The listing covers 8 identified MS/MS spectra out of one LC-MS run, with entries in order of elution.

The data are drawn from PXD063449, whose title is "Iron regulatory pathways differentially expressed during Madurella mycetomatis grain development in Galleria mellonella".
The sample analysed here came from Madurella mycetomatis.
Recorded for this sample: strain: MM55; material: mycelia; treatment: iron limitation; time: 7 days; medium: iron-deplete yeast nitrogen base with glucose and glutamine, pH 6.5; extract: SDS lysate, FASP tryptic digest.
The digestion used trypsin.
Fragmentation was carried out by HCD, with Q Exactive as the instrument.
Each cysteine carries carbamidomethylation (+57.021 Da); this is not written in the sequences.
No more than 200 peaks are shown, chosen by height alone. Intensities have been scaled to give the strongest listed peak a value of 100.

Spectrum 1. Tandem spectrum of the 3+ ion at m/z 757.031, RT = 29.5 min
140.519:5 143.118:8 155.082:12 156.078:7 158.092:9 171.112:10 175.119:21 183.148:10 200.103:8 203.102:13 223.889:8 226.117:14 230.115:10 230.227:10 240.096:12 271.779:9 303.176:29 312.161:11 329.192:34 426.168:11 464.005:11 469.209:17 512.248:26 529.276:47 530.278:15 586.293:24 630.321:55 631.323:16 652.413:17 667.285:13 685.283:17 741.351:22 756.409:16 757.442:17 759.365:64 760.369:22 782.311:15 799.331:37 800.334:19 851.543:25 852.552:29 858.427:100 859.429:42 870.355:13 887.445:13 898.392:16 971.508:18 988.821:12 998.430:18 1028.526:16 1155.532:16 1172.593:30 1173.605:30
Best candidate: GAAPGGGGSGSGANVGSGIVETPEQR
Chance of being right: 0.90
Also possible: n/a
Mods: none
Chemical formula: C91H149N31O37
Order taken from the database: G1-A3, P4-N14, G16-G18, P23-E24
Fragment ions: 858.427 y7; 759.365 y6; 630.321 y5; 529.276 y4; 859.429 y7+i; 1173.605 y11+i; 1172.593 y11; 303.176 y2; 512.248 y4-NH3; 741.351 y6-H2O; 760.369 y6+i; 175.119 y1; 998.430 b14; 971.508 y8; 631.323 y5+i; 530.278 y4+i; 226.117 int. APG; 155.082 int. PG; 171.112 int. GI; 158.092 y1-NH3; 200.103 b3; 143.118 int. GI-CO

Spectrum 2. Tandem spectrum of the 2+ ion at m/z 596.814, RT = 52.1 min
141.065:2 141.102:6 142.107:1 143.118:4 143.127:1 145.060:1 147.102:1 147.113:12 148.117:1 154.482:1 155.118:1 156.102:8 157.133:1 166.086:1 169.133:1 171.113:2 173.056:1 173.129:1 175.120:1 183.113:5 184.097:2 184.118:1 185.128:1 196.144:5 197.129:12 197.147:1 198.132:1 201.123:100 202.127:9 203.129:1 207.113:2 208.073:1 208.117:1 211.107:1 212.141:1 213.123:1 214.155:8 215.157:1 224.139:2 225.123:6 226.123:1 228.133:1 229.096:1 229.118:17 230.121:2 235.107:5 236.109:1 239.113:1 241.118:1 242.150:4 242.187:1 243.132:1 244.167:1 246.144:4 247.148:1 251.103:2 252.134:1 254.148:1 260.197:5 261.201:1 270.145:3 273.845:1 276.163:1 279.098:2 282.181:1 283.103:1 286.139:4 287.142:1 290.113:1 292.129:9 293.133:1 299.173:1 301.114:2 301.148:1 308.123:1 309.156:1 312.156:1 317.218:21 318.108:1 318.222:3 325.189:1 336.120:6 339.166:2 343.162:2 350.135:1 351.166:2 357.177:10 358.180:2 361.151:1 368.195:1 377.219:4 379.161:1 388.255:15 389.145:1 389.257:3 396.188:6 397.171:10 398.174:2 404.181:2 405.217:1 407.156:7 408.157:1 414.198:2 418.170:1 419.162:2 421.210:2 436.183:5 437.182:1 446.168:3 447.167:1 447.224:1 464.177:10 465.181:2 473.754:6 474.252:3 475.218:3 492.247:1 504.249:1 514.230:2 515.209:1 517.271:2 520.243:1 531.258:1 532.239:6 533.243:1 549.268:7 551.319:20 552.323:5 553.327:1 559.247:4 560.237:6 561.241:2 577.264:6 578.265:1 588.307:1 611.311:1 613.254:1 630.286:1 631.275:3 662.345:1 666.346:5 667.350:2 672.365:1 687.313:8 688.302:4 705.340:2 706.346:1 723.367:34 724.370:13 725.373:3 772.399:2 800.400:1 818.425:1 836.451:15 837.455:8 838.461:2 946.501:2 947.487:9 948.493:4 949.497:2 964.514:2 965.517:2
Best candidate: DIQLGDYAGIK
Chance of being right: 0.99
Also possible: n/a
Mods: none
Chemical formula: C53H85N13O18
Order taken from the database: D1-I2
Fragment ions: 201.123 a2; 723.367 y7; 317.218 y3; 551.319 y5; 229.118 b2; 388.255 y4; 836.451 y8; 724.370 y7+i; 147.113 y1; 357.177 b3; 202.127 a2+i; 947.487 y9-NH3; 292.129 int. YAG; 837.455 y8+i; 214.155 int. IQ-CO; 407.156 int. GDYA; 336.120 int. GDY; 473.754 y9-H2O^2; 552.323 y5+i; 260.197 y2; 235.107 int. YA; 666.346 y6; 286.139 int. LGD; 242.150 int. IQ; 948.493 y9-NH3+i; 143.118 int. LG-CO; 474.252 y9-H2O^2+i; 389.257 y4+i; 318.222 y3+i; 725.373 y7+2i; 964.514 y9; 414.198 int. QLGD; 207.113 int. YA-CO; 171.113 int. LG; 279.098 int. DY; 965.517 y9+i; 946.501 y9-H2O; 667.350 y6+i; 251.103 int. DY-CO; 949.497 y9-NH3+2i; 230.121 b2+i; 358.180 b3+i; 339.166 b3-H2O; 838.461 y8+2i; 350.135 int. DYA; 145.060 int. GD-CO; 408.157 int. GDYA+i; 293.133 int. YAG+i; 299.173 int. QLG; 211.107 b2-H2O; 242.187 y2-H2O; 287.142 int. LGD+i; 553.327 y5+2i; 261.201 y2+i; 236.109 int. YA+i; 203.129 a2+2i; 148.117 y1+i; 215.157 int. IQ-CO+i; 276.163 y5^2; 173.056 int. GD; 208.117 int. YA-CO+i

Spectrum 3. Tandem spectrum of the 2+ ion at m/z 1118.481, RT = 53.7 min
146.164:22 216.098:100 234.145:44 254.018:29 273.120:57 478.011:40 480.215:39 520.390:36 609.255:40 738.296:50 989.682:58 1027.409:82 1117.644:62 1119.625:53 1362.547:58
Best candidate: SQGASQAMLYATGMTEEDMSK
Chance of being right: 0.90
Also possible: n/a
Mods: none
Chemical formula: C90H146N24O36S3
Order taken from the database: S1-Q2, A4-L9, Y10-T12, G13-T15, D18-M19, S20-K21
Fragment ions: 216.098 b2; 1027.409 y9; 1362.547 y12; 273.120 b3; 738.296 y6; 234.145 y2; 609.255 y5; 480.215 y4

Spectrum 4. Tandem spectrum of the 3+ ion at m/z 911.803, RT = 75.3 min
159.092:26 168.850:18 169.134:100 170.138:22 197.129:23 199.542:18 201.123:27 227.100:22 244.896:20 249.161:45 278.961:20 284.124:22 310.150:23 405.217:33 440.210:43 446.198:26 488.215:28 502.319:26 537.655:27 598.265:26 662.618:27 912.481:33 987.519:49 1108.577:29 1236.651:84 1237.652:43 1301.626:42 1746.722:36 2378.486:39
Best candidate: YLQIHFNAQGEPVGADITNYLLEK
Chance of being right: 0.90
Also possible: n/a
Mods: none
Chemical formula: C125H189N31O38
Order taken from the database: Y1-Q3, I4-A8, Q9-E11, P12-V13, G14-A15, D16-Y20, L21-K24
Fragment ions: 1236.651 y11; 987.519 b8; 249.161 a2; 1237.652 y11+i; 1301.626 b11; 405.217 b3; 1108.577 y9; 502.319 y4; 284.124 int. GEP

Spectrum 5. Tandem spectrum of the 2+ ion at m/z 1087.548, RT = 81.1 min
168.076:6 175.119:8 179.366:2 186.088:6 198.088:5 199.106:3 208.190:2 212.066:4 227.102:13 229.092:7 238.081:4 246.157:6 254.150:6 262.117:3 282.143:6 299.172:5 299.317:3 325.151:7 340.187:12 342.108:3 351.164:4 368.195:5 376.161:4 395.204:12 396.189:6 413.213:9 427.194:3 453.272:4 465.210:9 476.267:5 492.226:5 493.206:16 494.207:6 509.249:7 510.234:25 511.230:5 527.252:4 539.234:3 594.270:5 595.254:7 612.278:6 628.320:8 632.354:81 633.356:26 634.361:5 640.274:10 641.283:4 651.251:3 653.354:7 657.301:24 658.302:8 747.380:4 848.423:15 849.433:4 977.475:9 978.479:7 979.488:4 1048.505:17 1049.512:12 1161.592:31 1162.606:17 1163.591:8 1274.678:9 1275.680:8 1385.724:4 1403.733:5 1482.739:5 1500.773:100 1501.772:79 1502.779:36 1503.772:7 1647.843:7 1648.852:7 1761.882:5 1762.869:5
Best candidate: QGLNNFPEILAETDGVMVAR
Chance of being right: 0.99
Also possible: n/a
Mods: none
Chemical formula: C94H152N26O31S
Order taken from the database: Q1-G2, G15-V16, M17-V18
Fragment ions: 1500.773 y14; 632.354 y6; 1501.772 y14+i; 1502.779 y14+2i; 1161.592 y11; 633.356 y6+i; 510.234 b5-NH3; 657.301 b6-NH3; 1048.505 y10; 848.423 y8; 227.102 int. PE; 1049.512 y10+i; 340.187 int. PEI; 395.204 b4-H2O; 977.475 y9; 1274.678 y12; 413.213 b4; 175.119 y1; 658.302 b6-NH3+i; 1275.680 y12+i; 229.092 int. NN; 509.249 b5-H2O; 1648.852 y15+i; 1647.843 y15; 653.354 int. PEILAE; 1503.772 y14+3i; 978.479 y9+i; 168.076 b2-H2O; 186.088 b2; 396.189 b4-NH3; 246.157 y2; 282.143 b3-NH3; 1761.882 y16; 476.267 y4; 634.361 y6+2i; 299.172 b3; 1403.733 y13; 849.433 y8+i; 527.252 b5; 376.161 int. NNF; 747.380 y7; 453.272 int. PEIL; 1385.724 y13-H2O; 979.488 y9+2i; 199.106 int. PE-CO; 262.117 int. NF

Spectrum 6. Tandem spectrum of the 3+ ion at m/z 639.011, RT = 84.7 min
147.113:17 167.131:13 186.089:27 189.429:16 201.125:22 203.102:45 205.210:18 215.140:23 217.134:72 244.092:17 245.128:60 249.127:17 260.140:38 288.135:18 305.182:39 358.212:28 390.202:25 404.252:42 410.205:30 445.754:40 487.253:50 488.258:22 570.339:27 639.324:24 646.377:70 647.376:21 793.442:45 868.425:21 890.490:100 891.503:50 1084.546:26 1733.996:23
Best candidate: GQQLADELGIPFLEVSAK
Chance of being right: 0.90
Also possible: n/a
Mods: none
Chemical formula: C86H139N21O28
Order taken from the database: G1-Q2, Q3-I10, L13-E14, S16-A17
Fragment ions: 890.490 y8; 217.134 int. PF-CO; 646.377 y6; 245.128 int. PF; 487.253 int. PFLE; 793.442 y7; 404.252 y4; 445.754 y8^2; 305.182 y3; 410.205 b4-NH3; 358.212 int. IPF; 186.089 b2; 390.202 int. FLE; 488.258 int. PFLE+i; 201.125 y2-NH3; 647.376 y6+i; 147.113 y1

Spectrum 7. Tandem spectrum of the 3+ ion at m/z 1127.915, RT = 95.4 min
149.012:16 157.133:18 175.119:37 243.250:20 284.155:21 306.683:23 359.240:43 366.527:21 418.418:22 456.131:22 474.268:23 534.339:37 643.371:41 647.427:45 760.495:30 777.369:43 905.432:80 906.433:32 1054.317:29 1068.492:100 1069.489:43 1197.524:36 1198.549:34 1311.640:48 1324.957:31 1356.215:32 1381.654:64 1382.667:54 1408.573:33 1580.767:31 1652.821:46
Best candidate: LLGIHIIGPNAGEMIAEGTLALEYGASSEDIAR
Chance of being right: 0.90
Also possible: n/a
Mods: none
Chemical formula: C148H241N39O49S
Order taken from the database: L1-H5, G8-E13, M14-E17, G18-L20, A21-L22, G25-A26, S27-E29, I31-A32
Fragment ions: 1068.492 y10; 905.432 y9; 1381.654 y13; 1382.667 y13+i; 1311.640 y26^2; 1652.821 y16; 647.427 b6; 359.240 y3; 1069.489 y10+i; 777.369 y7; 643.371 b13^2; 534.339 b5; 175.119 y1; 1197.524 y11; 906.433 y9+i; 760.495 b7; 474.268 y4

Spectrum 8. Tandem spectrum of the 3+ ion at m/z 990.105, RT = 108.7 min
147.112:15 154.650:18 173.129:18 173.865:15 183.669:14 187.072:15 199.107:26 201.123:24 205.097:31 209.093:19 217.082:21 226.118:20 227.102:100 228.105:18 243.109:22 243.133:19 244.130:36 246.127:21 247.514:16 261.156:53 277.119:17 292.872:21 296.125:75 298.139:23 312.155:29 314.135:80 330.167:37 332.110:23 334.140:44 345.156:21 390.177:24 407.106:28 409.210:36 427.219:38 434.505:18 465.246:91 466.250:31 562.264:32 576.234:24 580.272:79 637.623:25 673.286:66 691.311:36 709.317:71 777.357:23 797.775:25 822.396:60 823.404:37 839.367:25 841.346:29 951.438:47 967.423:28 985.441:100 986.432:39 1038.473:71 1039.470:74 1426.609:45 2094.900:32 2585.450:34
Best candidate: FGEFGGQYVPESLMDCLSELEDGFNK
Chance of being right: 0.90
Also possible: n/a
Mods: only the fixed ones
Chemical formula: C131H190N30O45S2
Order taken from the database: F1-G2, F4-V9, P10-M14, D15-L17, G23-F24
Fragment ions: 985.441 b9; 227.102 int. PE; 465.246 y4; 314.135 int. PES; 580.272 y5; 296.125 int. PES-H2O; 1039.470 y9+i; 709.317 y6; 1038.473 y9; 673.286 int. PESLMD; 822.396 y7; 261.156 y2; 951.438 y8; 1426.609 y12; 334.140 b3; 427.219 int. PESL; 823.404 y7+i; 330.167 int. ESL; 691.311 y6-H2O; 244.130 y2-NH3; 562.264 y5-H2O; 205.097 b2; 466.250 y4+i; 312.155 int. ESL-H2O; 967.423 b9-H2O; 407.106 int. MDC; 199.107 int. PE-CO; 201.123 int. SL; 390.177 int. FGGQ; 243.109 int. GGQ; 217.082 int. ES; 209.093 int. PE-H2O; 243.133 int. EL; 173.129 int. SL-CO; 228.105 int. PE+i; 277.119 int. EF; 187.072 int. GE; 147.112 y1